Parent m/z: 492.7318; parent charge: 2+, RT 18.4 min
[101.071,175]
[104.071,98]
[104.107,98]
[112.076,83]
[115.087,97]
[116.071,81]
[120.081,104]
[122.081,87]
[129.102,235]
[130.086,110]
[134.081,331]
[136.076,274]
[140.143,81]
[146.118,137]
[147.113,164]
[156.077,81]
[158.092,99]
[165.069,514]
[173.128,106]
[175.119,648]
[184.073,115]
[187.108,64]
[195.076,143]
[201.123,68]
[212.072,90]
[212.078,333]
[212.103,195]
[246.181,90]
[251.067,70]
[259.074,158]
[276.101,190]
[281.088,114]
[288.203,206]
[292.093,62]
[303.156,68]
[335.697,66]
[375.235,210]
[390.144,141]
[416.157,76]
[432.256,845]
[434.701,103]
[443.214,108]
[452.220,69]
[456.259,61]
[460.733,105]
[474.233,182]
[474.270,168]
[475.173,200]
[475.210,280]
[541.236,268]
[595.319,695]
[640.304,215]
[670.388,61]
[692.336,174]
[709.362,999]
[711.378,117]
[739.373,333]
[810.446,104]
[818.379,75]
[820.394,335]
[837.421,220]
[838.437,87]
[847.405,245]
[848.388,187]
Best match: M[Oxidation]QNYGSLR
How sure: very strong
Monoisotopic mass: 983.4495 Da | Precursor error: -0.4 ppm | Share of listed intensity explained: 48% | Bonds covered: 7 of 7 | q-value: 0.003 | Observed mass: 983.449 Da | Cleavage: one end was not made by the enzyme
Assignments: Imm-Q at 101.071; Imm-Y at 136.076; y1-NH3 at 158.092; internal-SL-CO at 173.128; y1 at 175.119; internal-SL at 201.123; b2-CH4SO at 212.103; b2-NH3 at 259.074; b2 at 276.101; y2 at 288.203; y3 at 375.235; b3 at 390.144; y4 at 432.256; precursor-CH4SO(2+) at 460.733; y5 at 595.319; y6-NH3 at 692.336; y6 at 709.362; y7-NH3 at 820.394; y7 at 837.421

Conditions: Extraction in GuHCl/TCEP/CAA/Tris buffer at 80 °C, LysC and trypsin digestion, C18 stage-tip cleanup; nanoLC-MS/MS on Orbitrap (Q Exactive HF/HF-X), data-dependent top-10 HCD, positive mode. Sample conditions: material: paint reconstruction (mock-up). Cleavage enzyme: trypsin. Fragmentation = HCD.